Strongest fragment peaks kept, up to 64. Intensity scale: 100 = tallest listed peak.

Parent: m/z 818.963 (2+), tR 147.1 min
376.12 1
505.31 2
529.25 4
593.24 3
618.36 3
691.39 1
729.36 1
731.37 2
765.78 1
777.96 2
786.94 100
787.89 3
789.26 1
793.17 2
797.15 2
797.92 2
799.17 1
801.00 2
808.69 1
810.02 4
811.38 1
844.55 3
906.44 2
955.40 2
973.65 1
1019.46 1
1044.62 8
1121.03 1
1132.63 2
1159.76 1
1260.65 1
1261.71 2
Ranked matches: {"(tmt)-M(ox)TDAELIIEK(tmt)": "99%"}
Molecular formula: C66[13C]8H127N13[15N]2O23S
Theoretical neutral mass: 1635.9159 Da
Share of listed intensity explained: 17%
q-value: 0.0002
Measured neutral mass: 1635.911 Da
Residues whose order the peaks leave open: M1-D3, A4-E5
Peak assignments: 1044.62: y7, 810.02: precursor-H2O++, 593.24: b3, 618.36: y3, 844.55: y5, 505.31: y2, 906.44: b6, 1261.71: b9, 1019.46: b7

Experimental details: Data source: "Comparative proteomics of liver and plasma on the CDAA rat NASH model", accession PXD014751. Species of origin: Rattus norvegicus. Conditions of this sample: strain: Han Wistar (RjHan:WI); time: 12 weeks on diet; diet: CDAA and CSAA animals mixed in one TMT plex. Peptides were produced with trypsin as the protease. Which instrument and fragmentation? Orbitrap Fusion Lumos and CID. Fragment tolerance: 0.5 m/z.